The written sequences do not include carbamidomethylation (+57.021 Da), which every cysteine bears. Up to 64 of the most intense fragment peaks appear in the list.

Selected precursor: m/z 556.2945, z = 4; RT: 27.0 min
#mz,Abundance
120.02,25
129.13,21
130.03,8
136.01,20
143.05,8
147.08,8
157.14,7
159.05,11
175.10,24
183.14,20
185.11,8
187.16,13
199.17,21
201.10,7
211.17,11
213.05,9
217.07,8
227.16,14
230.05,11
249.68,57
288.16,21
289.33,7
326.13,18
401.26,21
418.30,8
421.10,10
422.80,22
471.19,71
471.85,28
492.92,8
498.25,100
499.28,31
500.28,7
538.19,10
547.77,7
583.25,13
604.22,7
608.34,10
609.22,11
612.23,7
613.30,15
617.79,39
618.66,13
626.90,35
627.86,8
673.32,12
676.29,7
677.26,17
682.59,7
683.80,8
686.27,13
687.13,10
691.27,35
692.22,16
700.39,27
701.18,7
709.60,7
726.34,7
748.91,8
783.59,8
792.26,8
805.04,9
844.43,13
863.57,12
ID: LLEHN(deam)GVTYHSFPLDPIIR, high, 95%
PTMs: deamidation on N5
Elemental formula: C103H156N26O29
Theoretical neutral mass: 2221.1532 Da
Error: -1.9 ppm
Intensity explained: 50%
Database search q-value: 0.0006
From protein: Protein MBD-R2 (MBD-R2, Q9VGA4)
Protein positions: 16-34
Taxon: Drosophila melanogaster
Stretches of unproven order: E3-N5, G6-H10
Annotated peaks: 175.10 (y1), 288.16 (y2), 401.26 (y3), 201.10 (y3++), 498.25 (y4), 249.68 (y4++), 613.30 (y5), 726.34 (y6), 227.16 (b2), 608.34 (b5), 583.25 (b10++), 626.90 (b11++), 700.39 (b12++), 748.91 (b13++), 157.14 (y1-H2O), 617.79 (b11-H2O++), 691.27 (b12-H2O++), 199.17 (a2), 120.02 (F immonium), 136.01 (Y immonium), 499.28 (y4 isotope)

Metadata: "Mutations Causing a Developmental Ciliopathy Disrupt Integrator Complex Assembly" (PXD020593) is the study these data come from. Organisms in this study: Drosophila melanogaster and Homo sapiens. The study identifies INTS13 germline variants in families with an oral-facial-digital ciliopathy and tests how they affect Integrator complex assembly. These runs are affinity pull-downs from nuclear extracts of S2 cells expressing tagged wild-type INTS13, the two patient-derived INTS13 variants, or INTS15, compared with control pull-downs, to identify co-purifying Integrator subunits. Sample conditions: strain: S2. The proteins underwent trypsin digestion. Instrument for these spectra: Orbitrap Fusion. Fragment tolerance: 0.5 m/z.